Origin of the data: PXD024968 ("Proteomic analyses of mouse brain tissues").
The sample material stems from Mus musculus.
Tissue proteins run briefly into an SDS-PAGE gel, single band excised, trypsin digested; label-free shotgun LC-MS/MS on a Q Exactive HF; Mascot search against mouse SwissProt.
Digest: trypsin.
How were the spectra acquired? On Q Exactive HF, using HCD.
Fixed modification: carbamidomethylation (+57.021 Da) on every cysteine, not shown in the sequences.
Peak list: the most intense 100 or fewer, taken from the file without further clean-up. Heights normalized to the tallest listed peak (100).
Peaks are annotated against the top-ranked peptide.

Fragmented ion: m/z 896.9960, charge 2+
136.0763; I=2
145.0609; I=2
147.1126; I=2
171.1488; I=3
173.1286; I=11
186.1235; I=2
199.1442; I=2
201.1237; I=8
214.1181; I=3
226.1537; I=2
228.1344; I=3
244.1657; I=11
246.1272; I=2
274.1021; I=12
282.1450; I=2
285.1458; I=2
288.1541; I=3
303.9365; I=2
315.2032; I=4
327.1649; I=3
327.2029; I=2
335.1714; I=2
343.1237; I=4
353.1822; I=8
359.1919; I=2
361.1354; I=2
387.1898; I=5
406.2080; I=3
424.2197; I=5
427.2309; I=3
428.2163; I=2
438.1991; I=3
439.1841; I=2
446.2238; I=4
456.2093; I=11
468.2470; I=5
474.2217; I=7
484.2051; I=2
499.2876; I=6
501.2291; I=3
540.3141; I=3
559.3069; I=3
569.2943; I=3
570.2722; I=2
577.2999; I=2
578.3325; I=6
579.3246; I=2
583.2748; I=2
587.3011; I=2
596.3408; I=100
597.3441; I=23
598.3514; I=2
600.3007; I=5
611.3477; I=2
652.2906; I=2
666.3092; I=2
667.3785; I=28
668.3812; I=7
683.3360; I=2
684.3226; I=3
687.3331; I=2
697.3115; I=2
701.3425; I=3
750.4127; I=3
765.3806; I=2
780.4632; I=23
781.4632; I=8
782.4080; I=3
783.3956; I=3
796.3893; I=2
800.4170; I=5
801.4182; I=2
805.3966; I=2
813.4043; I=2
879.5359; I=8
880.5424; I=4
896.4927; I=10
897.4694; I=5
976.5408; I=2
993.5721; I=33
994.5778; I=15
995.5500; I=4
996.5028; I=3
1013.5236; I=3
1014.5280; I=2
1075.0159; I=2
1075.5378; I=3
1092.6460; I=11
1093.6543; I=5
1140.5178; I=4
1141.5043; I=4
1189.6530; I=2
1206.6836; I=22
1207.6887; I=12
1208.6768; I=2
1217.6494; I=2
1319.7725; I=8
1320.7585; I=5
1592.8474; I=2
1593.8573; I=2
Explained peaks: {"147.1126": "y1", "244.1657": "y2", "315.2032": "y3", "499.2876": "y5", "596.3408": "y6", "667.3785": "y7", "780.4632": "y8", "879.5359": "y9", "993.5721": "y10", "1092.6460": "y11", "1206.6836": "y12", "1319.7725": "y13", "1592.8474": "y16", "201.1237": "b2", "288.1541": "b3", "474.2217": "b5", "587.3011": "b6", "701.3425": "b7", "800.4170": "b8", "1013.5236": "b10", "226.1537": "y2-H2O", "578.3325": "y6-H2O", "976.5408": "y10-NH3", "1189.6530": "y12-NH3", "327.1649": "b4-H2O", "456.2093": "b5-H2O", "569.2943": "b6-H2O", "683.3360": "b7-H2O", "684.3226": "b7-NH3", "782.4080": "b8-H2O", "783.3956": "b8-NH3", "996.5028": "b10-NH3", "173.1286": "a2", "446.2238": "a5", "559.3069": "a6", "145.0609": "internal-SG", "186.1235": "internal-NV-CO", "214.1181": "internal-NV", "228.1344": "internal-IN", "274.1021": "internal-SGE", "282.1450": "internal-PPS", "327.2029": "internal-INV", "353.1822": "internal-APPS", "387.1898": "internal-ISGE", "427.2309": "internal-NVNV", "597.3441": "y6 iso1", "598.3514": "y6 iso2", "668.3812": "y7 iso1", "781.4632": "y8 iso1", "801.4182": "b8 iso1", "880.5424": "y9 iso1", "994.5778": "y10 iso1", "1014.5280": "b10 iso1", "1093.6543": "y11 iso1", "1207.6887": "y12 iso1", "1593.8573": "y16 iso1"}
Top candidate: SISGEINVNVIAPPSAPK - 99%
Mods: none; Molecular formula: C79H133N21O26; Mass error: +2.4 ppm; Intensity explained: 80%; Protein match: Titin (Ttn, A2ASS6); Precursor neutral mass: 1791.977 Da